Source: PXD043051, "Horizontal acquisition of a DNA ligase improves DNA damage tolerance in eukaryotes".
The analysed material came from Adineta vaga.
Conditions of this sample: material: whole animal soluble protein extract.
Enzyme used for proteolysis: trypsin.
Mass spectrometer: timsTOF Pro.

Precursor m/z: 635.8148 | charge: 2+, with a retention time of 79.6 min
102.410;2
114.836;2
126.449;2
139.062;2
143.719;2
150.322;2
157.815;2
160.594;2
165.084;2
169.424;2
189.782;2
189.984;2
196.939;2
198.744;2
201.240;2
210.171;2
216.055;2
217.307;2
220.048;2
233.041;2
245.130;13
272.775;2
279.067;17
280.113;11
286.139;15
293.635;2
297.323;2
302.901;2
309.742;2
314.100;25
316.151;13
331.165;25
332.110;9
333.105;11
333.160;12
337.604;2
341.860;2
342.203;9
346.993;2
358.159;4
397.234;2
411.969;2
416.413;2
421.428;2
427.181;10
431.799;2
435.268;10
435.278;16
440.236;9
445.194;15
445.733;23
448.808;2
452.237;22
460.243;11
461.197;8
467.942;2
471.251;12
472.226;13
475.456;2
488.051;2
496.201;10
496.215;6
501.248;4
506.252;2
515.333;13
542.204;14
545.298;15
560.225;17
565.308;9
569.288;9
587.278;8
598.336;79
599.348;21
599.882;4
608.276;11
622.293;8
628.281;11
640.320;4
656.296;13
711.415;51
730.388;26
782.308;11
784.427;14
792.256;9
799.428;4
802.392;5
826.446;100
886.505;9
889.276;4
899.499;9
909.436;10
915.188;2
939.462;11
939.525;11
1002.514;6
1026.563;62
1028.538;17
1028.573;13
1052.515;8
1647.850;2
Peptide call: DESLDIYLFR 90%
Theoretical neutral mass: 1269.6241 Da | Explained intensity: 42% | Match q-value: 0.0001 | Measured neutral mass: 1269.615 Da
Peak labels: b3-H2O at 314.100, int(SLD) at 316.151, b3 at 332.110, int(LDI) at 342.203, b4-H2O at 427.181, y3 at 435.268, b4 at 445.194, b5-H2O at 542.204, b5 at 560.225, y4 at 598.336, y5 at 711.415, y6 at 826.446, y7 at 939.525, y8 at 1026.563